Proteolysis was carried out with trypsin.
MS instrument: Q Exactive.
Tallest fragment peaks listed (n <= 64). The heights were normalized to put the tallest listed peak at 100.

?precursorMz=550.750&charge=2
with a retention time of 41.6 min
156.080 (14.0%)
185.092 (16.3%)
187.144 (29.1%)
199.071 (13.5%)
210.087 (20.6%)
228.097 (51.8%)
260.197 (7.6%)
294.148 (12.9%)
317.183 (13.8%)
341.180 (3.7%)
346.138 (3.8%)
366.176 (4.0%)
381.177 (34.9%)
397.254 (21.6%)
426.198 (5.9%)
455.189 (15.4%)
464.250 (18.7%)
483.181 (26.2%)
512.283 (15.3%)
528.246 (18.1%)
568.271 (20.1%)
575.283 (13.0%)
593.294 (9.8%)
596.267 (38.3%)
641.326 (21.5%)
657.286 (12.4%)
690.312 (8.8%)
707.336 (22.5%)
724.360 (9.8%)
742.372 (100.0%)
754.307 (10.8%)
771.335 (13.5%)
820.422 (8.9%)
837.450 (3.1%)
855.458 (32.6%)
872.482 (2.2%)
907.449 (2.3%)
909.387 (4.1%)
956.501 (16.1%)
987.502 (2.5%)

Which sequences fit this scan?
1) ESLNEFSM(+15.99)K	99%

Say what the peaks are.
m/z 199.071: b2-H2O
m/z 294.148: y2
m/z 317.183: y3-CH4SO
m/z 381.177: y3
m/z 426.198: b4-H2O
m/z 464.250: y4-CH4SO
m/z 528.246: y4
m/z 593.294: y5-CH4SO
m/z 657.286: y5
m/z 707.336: y6-CH4SO
m/z 754.307: y6-NH3
m/z 771.335: y6
m/z 907.449: y8-CH4SO

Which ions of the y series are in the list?
y2, y3, y4, y5 and y6.